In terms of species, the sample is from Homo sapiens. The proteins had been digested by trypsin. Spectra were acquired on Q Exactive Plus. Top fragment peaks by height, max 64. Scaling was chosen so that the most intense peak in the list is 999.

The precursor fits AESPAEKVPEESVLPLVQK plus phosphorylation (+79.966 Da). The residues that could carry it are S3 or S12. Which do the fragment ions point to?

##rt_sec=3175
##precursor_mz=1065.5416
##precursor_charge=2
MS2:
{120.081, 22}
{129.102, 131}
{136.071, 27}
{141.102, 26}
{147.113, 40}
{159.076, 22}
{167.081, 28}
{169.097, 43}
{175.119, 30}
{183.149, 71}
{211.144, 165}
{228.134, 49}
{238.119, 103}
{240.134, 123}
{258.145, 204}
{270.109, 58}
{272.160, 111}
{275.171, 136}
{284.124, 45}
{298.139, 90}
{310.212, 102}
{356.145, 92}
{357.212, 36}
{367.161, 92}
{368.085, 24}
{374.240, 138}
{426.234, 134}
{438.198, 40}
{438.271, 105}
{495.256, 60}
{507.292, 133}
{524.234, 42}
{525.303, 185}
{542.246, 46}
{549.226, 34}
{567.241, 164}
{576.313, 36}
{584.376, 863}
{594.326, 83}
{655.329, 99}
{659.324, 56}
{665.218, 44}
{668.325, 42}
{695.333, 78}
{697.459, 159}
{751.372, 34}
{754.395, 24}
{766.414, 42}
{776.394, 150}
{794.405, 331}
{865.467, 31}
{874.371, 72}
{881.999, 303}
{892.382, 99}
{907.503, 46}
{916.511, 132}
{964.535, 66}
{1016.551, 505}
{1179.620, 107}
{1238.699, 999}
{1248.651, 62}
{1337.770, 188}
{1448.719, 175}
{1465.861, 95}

It is S3, and not S12, that fits y16++ at 881.999, y11+ at 1238.699 and y12+ at 1337.770. Localized to S3: AES[Phospho]PAEKVPEESVLPLVQK.

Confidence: 0.99
Explained peaks: 147.113 is y1+, 275.171 is y2+, 374.240 is y3+, 584.376 is y5+, 697.459 is y6+, 1238.699 is y11+, 1337.770 is y12+, 1465.861 is y13+, 881.999 is y16++, 368.085 is b3+, 665.218 is b6+, 892.382 is b8+, 129.102 is y1-H2O+, 258.145 is y2-NH3+, 357.212 is y3-NH3+, 916.511 is y17-H3PO4++, 270.109 is b3-H3PO4+, 367.161 is b4-H3PO4+, 438.198 is b5-H3PO4+, 567.241 is b6-H3PO4+, 695.333 is b7-H3PO4+, 794.405 is b8-H3PO4+, 874.371 is b8-H2O+, 668.325 is b13-H3PO4++, 1448.719 is b14-H3PO4+, 1016.551 is precursor-H3PO4++, 141.102 is internal-PA-CO, 169.097 is internal-PA, 183.149 is internal-LP-CO, 211.144 is internal-LP, 228.134 is internal-VQ, 298.139 is internal-PAE, 310.212 is internal-VLP, 356.145 is internal-PEE, 426.234 is internal-PAEK, 438.271 is internal-PLVQ, 525.303 is internal-PAEKV, 542.246 is internal-PEESV, 655.329 is internal-PEESVL